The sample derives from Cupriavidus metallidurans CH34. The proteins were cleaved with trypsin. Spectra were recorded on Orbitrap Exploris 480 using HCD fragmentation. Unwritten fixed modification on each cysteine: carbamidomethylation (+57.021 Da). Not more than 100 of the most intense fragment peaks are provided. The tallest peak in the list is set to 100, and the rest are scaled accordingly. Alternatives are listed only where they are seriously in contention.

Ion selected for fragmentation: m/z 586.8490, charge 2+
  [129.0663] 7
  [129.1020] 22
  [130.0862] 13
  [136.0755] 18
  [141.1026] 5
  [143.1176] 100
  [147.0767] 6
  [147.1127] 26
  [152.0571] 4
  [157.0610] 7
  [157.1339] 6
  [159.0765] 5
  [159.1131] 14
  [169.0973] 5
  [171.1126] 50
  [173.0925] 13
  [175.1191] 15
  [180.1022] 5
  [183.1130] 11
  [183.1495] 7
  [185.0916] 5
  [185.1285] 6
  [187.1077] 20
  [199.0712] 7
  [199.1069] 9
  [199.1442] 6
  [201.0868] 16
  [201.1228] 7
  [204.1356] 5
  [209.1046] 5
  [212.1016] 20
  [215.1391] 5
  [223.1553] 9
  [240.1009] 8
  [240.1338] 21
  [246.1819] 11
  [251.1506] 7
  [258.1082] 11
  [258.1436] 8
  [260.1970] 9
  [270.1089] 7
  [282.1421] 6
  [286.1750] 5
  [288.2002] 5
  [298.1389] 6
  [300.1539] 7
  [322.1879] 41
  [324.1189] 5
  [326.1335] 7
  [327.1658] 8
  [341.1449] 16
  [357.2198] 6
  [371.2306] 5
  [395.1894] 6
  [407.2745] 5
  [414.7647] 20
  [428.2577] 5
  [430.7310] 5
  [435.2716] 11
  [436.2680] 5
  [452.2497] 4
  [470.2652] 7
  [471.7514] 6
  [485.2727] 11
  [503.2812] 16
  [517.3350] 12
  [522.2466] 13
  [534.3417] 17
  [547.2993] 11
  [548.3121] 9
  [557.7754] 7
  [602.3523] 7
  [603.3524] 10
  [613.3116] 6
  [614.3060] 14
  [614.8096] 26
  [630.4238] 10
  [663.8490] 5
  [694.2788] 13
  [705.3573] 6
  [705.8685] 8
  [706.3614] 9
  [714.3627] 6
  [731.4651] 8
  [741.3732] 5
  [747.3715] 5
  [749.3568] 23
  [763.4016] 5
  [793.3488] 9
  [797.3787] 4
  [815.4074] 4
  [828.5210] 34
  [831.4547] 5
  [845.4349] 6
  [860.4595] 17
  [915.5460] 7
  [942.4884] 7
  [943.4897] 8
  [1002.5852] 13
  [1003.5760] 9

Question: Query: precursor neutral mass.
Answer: It is 1171.683 Da, since (m/z − 1.00728) × 2 gives that value.

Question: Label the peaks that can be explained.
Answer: 147.1127 y1 +K | 260.1970 y2 +L | 517.3350 y5 +GTV | 630.4238 y6 +I | 731.4651 y7 +T | 828.5210 y8 +P | 414.7647 y8++ | 915.5460 y9 +S | 1002.5852 y10 +S | 171.1126 b2 +GL | 258.1436 b3 +S | 129.1020 y1-H2O | 130.0862 y1-NH3 | 240.1338 b3-H2O | 327.1658 b4-H2O | 143.1176 a2 | 371.2306 internal-IGTV

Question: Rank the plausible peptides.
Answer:
1. GLSSPTIGTVLK | confident

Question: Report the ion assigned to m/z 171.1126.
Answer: m/z 171.1126 is assigned as b2, that is, the first 2 residues (GL), charge 1+.

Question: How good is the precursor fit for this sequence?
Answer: Against the calculated m/z of 586.8479, the error is +1.9 ppm.

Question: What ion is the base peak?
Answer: The peak at m/z 143.1176 belongs to a2, i.e. the first 2 residues (GL), charge 1+, minus CO.

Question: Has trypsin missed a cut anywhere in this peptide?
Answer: Missed cleavages: none.